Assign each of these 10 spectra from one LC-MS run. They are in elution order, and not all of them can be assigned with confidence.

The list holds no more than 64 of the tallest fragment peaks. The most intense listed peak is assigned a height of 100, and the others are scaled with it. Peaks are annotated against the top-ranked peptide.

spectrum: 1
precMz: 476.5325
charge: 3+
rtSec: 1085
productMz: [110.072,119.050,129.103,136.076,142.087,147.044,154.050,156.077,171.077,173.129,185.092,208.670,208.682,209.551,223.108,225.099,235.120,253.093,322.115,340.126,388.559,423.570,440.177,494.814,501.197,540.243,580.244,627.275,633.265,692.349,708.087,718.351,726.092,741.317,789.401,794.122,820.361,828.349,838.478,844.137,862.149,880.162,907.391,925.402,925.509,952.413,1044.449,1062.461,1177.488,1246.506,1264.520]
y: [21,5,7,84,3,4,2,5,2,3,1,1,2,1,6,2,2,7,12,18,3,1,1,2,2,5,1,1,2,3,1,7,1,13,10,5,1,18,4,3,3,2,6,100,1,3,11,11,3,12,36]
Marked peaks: immonium H at 110.072; immonium Y at 136.076; int. PS at 185.092; a2 at 223.108; int. DH-CO at 225.099; int. HP at 235.120; int. DH at 253.093; int. SDH-H2O at 322.115; int. SDH at 340.126; y4 at 540.243; y11-H2O^2 at 580.244; y5 at 627.275; y7 at 741.317; y8 at 828.349; y9-H2O at 907.391; y9 at 925.402; y10-H2O at 1044.449; y10 at 1062.461; y11 at 1177.488; y12-H2O at 1246.506; y12 at 1264.520
Proposed peptide: YSDHPSGGSYRDS
ID confidence: 99%
Other candidates: none close

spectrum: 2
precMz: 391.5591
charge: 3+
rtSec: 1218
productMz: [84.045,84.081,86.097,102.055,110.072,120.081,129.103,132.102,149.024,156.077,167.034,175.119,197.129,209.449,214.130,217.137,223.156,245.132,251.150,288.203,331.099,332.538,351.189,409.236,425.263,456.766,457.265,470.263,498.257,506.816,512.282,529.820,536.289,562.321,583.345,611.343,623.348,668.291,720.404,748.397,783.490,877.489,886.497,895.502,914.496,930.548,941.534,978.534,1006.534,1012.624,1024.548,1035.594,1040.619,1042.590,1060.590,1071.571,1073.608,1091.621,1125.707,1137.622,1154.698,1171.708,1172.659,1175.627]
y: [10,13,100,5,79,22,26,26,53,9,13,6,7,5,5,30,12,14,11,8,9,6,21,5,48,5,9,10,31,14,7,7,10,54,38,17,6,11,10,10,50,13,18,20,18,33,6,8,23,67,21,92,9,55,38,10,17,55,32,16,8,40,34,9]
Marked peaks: immonium L/I at 86.097; immonium H at 110.072; immonium F at 120.081; y1 at 156.077; b2 at 214.130; b3 at 351.189; y3 at 425.263; a4 at 470.263; b4 at 498.257; y4 at 562.321; a5 at 583.345; b5 at 611.343; a6 at 720.404; b6 at 748.397; prec at 1172.659
Proposed peptide: GRHFIHIRH
ID confidence: 85%
Other candidates: none close

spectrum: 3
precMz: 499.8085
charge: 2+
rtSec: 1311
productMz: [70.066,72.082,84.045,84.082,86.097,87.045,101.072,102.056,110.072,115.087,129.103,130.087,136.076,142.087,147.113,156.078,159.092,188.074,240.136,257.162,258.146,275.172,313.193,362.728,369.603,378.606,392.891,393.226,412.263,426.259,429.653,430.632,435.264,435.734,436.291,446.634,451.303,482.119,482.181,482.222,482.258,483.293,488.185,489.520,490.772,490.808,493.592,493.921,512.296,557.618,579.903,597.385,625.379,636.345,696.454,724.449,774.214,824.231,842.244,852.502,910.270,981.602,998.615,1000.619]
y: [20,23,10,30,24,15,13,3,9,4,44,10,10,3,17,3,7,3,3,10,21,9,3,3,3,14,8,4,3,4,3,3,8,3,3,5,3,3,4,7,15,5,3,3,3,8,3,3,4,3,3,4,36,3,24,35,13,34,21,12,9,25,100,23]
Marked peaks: immonium V at 72.082; immonium Q-NH3 at 84.045; immonium K-NH3 at 84.082; immonium L/I at 86.097; a1 at 101.072; y1-H2O at 129.103; y1-NH3 at 130.087; y1 at 147.113; y2-H2O at 257.162; y2-NH3 at 258.146; y2 at 275.172; b6^2 at 313.193; b7^2 at 362.728; prec-H2O^2 at 490.808; b5 at 512.296; a6 at 597.385; b6 at 625.379; a7 at 696.454; b7 at 724.449; b8 at 852.502; prec at 998.615
Proposed peptide: QRAGVLVQK
ID confidence: 80%
Other candidates: none close

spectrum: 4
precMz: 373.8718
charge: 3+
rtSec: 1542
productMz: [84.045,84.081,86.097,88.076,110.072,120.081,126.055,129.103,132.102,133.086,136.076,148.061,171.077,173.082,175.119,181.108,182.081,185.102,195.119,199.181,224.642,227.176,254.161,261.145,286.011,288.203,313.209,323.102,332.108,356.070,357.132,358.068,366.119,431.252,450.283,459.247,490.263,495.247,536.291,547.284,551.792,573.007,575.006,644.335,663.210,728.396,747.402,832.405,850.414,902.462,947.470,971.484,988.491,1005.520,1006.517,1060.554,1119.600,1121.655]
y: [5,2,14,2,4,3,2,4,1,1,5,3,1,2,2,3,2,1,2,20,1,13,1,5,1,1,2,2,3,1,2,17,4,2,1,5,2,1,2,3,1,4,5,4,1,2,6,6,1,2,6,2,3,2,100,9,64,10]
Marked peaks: immonium L/I at 86.097; y1 at 132.102; immonium Y at 136.076; y2 at 288.203; b2 at 313.209; b3-NH3 at 459.247; y4 at 490.263; y5 at 547.284; y6 at 644.335; b7 at 832.405; b8-NH3 at 971.484; prec at 1119.600
Proposed peptide: RRYPGSDRI
ID confidence: 90%
Other candidates: none close

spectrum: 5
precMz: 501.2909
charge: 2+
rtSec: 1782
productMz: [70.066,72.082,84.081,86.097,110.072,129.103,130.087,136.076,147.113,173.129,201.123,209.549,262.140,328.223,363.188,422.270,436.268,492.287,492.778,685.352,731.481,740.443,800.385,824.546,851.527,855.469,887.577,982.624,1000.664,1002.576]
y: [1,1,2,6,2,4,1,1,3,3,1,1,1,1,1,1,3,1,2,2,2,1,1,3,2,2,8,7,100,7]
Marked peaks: immonium K-NH3 at 84.081; immonium L/I at 86.097; y1-H2O at 129.103; y1-NH3 at 130.087; y1 at 147.113; y2 at 262.140; y3 at 363.188; prec-H2O^2 at 492.287; prec-NH3^2 at 492.778; b7 at 740.443; b8 at 855.469
Proposed peptide: GRLQAITDK
ID confidence: 80%
Other candidates: none close

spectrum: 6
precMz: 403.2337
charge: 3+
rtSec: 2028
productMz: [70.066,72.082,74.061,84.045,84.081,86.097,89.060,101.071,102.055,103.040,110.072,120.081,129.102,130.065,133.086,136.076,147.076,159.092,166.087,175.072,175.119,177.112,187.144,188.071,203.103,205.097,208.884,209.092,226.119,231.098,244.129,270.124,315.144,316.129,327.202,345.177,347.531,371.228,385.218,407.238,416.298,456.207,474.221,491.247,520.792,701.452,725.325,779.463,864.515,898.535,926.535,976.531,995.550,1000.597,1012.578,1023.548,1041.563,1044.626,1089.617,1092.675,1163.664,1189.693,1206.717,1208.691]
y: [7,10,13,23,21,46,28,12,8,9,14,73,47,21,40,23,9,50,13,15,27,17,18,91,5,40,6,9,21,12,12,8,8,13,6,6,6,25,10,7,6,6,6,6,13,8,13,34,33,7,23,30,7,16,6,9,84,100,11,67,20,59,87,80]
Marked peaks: nothing assigned
Proposed peptide: no peptide assigned

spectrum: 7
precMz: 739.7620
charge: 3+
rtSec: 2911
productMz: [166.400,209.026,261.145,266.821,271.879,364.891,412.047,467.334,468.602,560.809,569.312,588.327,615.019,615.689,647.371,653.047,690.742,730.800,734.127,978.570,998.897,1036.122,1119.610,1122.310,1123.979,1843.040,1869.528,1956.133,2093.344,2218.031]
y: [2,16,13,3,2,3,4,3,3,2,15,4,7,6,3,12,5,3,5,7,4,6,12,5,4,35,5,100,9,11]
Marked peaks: nothing assigned
Proposed peptide: unidentified

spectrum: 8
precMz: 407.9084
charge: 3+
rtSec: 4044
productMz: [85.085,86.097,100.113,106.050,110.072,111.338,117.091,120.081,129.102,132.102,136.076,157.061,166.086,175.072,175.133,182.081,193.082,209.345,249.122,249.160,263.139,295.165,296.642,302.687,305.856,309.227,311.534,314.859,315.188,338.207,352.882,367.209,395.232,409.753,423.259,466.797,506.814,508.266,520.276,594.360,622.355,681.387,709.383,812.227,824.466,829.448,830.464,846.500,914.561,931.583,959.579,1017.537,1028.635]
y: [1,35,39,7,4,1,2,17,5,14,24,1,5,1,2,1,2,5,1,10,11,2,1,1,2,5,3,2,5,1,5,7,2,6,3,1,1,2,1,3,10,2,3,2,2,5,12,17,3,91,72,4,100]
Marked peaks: immonium L/I at 86.097; immonium F at 120.081; immonium Y at 136.076; y1 at 166.086; y2 at 263.139; b4^2 at 302.687; b5^2 at 367.209; b6 at 846.500; a7 at 931.583; b7 at 959.579
Proposed peptide: YRRKEILPF
ID confidence: 95%
Other candidates: none close

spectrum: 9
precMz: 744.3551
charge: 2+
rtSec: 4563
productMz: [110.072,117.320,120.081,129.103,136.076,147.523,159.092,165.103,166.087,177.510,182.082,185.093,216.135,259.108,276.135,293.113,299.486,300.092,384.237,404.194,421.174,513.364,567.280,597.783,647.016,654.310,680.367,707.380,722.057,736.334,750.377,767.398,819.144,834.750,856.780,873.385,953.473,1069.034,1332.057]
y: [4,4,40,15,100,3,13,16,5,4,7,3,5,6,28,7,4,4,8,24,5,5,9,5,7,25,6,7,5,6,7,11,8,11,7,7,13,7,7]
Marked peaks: immonium F at 120.081; immonium Y at 136.076; immonium W at 159.092; y1 at 182.082; int. SK at 216.135; b2-NH3 at 259.108; b2 at 276.135; y2-H2O at 293.113; b3 at 404.194; y3-H2O at 421.174; y4 at 567.280; y9-H2O^2 at 597.783; y5 at 654.310; y6-NH3 at 750.377; y6 at 767.398; y7 at 953.473
Proposed peptide: FQQMWISKQEY
ID confidence: 99%
Other candidates: none close

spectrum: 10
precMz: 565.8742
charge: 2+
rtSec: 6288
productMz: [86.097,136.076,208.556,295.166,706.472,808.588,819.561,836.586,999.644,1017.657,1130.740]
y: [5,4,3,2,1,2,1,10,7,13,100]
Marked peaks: immonium L/I at 86.097; immonium Y at 136.076; y2 at 295.166; b6-NH3 at 706.472; a7 at 808.588; b7-NH3 at 819.561; b7 at 836.586; y8 at 1017.657; prec at 1130.740
Proposed peptide: LRAILRIIY
ID confidence: 75%
Other candidates: none close

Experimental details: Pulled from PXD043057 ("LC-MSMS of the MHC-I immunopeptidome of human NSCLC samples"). The sample material stems from Homo sapiens. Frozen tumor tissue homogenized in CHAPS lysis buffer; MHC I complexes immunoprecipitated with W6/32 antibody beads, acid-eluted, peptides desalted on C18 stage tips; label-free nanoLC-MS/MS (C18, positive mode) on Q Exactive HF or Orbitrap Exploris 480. Sample details: material: lung tumor tissue; clinical group: non-small cell lung carcinoma; extract: MHC class I immunoprecipitation (W6/32), eluted peptides. The peptides were measured without protease digestion.